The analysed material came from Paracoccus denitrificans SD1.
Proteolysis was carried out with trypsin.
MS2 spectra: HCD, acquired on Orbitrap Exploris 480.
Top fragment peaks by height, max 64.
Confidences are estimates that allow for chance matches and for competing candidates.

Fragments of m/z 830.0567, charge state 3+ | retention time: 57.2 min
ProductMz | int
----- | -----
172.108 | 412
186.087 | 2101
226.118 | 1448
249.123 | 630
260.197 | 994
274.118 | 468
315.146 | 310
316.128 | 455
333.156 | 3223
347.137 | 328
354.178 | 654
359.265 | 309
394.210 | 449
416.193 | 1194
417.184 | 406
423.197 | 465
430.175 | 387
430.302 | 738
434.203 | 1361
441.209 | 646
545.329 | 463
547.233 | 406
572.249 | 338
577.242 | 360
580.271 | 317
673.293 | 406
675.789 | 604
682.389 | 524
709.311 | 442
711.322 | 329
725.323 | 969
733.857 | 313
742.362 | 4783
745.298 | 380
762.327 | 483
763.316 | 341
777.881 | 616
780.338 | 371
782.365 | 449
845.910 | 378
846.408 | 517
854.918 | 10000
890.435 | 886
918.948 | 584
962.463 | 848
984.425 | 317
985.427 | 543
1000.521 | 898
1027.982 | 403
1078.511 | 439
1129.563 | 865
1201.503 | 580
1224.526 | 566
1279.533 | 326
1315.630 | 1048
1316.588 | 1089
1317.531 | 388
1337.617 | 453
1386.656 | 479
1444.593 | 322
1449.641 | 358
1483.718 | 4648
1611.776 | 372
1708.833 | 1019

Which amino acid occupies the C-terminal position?
Lysine [K].

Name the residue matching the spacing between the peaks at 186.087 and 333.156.
They sit 147.069 apart, and that matches phenylalanine (F) (residue mass 147.068).

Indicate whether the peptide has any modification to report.
No modification to report.

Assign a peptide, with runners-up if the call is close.
NAFTMSGAPGAPAGEEGNFHDAVIK (firm)

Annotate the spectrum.
186.09 [b2], 226.12 [internal GAP], 249.12 [internal FT], 260.20 [y2], 315.15 [b3-H2O], 316.13 [b3-NH3], 333.16 [b3], 347.14 [internal MSGA], 359.27 [y3], 394.21 [internal PGAPA], 416.19 [b4-H2O], 423.20 [internal HDAV], 430.30 [y4], 434.20 [b4], 545.33 [y5], 547.23 [b5-H2O], 682.39 [y6], 742.36 [y14(2+)], 762.33 [b8-H2O], 777.88 [y15(2+)], 780.34 [b8], 845.91 [y17-H2O(2+)], 846.41 [y17-NH3(2+)], 854.92 [y17(2+)], 890.44 [y18(2+)], 918.95 [y19(2+)], 962.46 [y20(2+)], 1000.52 [y9], 1027.98 [y21(2+)], 1078.51 [y22(2+)], 1129.56 [y10], 1315.63 [y12], 1386.66 [y13], 1483.72 [y14], 1611.78 [y16], 1708.83 [y17]

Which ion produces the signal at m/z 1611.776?
For m/z 1611.776, the assignment is y16: the last 16 residues (GAPAGEEGNFHDAVIK), charge 1+.